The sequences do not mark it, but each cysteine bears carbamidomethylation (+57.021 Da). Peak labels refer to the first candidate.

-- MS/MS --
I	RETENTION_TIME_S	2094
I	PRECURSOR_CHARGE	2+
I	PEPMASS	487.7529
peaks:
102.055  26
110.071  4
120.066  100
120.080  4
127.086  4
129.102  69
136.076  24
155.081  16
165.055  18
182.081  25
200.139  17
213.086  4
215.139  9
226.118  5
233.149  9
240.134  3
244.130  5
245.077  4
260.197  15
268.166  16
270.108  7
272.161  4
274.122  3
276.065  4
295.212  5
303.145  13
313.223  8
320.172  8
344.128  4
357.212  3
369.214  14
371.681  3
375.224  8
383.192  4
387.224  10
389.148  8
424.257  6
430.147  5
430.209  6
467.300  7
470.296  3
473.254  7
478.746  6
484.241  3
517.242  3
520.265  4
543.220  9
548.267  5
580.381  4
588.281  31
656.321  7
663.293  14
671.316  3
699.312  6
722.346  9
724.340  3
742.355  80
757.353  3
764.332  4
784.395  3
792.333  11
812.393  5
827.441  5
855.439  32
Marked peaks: 120.066 y1; 233.149 y2; 387.224 y4; 200.139 b2; 313.223 b3; 473.254 b4; 588.281 b5; 742.355 b7; 371.681 b7(2+); 855.439 b8; 102.055 y1-18; 215.139 y2-18; 272.161 y3-18; 369.214 y4-18; 484.241 y5-18; 757.353 y7-18; 295.212 b3-18; 724.340 b7-18; 827.441 a8; 478.746 p-18(2+); 127.086 internal-PG-28; 155.081 internal-PG; 213.086 internal-DP; 268.166 internal-PGL; 270.108 internal-DPG; 274.122 internal-IC; 276.065 internal-CD; 383.192 internal-DPGL; 389.148 internal-ICD; 517.242 internal-KICD
Likeliest peptide: AKICDPGLT
Match confidence: 99%
Modified residues: only the fixed ones; Formula: C41H71N11O14S; Calculated mass: 973.4903 Da; Error: +1.0 ppm; Share of listed intensity explained: 58%; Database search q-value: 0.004; Protein: Calcium/calmodulin-dependent protein kinase type II subunit beta (CAMK2B, Q13554); Taxon: Homo sapiens; Peptide ends: one end was not made by the enzyme

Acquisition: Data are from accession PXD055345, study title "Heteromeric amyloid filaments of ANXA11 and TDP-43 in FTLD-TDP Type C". Sample organism: Homo sapiens. Conditions of this sample: material: prefrontal cortex, sarkosyl-insoluble filament extract; clinical group: FTLD-TDP type C; extract: sarkosyl-insoluble, chymotrypsin digest; fraction: 1. The protease here was chymotrypsin. Instrument: Q Exactive Plus (fragmentation by HCD).